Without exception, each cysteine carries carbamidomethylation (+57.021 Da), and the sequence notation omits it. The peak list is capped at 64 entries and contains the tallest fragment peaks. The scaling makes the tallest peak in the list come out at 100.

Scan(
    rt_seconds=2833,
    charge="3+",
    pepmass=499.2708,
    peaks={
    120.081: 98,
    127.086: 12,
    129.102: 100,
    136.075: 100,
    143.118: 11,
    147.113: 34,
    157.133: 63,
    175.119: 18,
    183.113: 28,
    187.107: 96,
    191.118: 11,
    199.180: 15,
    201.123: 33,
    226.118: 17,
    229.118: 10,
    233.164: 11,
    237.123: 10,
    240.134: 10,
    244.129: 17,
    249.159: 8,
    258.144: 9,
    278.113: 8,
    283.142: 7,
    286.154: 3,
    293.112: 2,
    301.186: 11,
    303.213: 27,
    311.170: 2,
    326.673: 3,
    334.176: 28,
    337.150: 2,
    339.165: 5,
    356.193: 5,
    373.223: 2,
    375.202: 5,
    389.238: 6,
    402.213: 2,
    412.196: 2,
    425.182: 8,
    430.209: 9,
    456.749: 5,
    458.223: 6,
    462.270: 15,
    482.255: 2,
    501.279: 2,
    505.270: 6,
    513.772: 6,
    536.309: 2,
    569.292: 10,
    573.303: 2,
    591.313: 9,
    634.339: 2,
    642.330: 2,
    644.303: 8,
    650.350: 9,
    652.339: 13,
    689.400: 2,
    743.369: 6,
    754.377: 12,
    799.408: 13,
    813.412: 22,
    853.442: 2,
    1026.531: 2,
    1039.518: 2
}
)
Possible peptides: {"EVIQNLFFSDKR": "99%"}
Formula: C68H106N18O20 | Mass error: +5.0 ppm | Share of listed intensity explained: 25% | Backbone bonds with an ion: 8 of 11 | Observed mass: 1494.791 Da
What each peak is: imm F = 120.081 | y1+ = 175.119 | a2+ = 201.123 | b2+ = 229.118 | y2+ = 303.213 | y5++ = 326.673 | internal IQN = 356.193 | internal NLF = 375.202 | y7++ = 456.749 | y4+ = 505.270 | y8++ = 513.772 | y9-NH3++ = 569.292 | y10++ = 634.339 | y5+ = 652.339 | y6+ = 799.408 | y8+ = 1026.531

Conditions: The digesting enzyme was trypsin. Measurements were performed with Q Exactive HF as the instrument.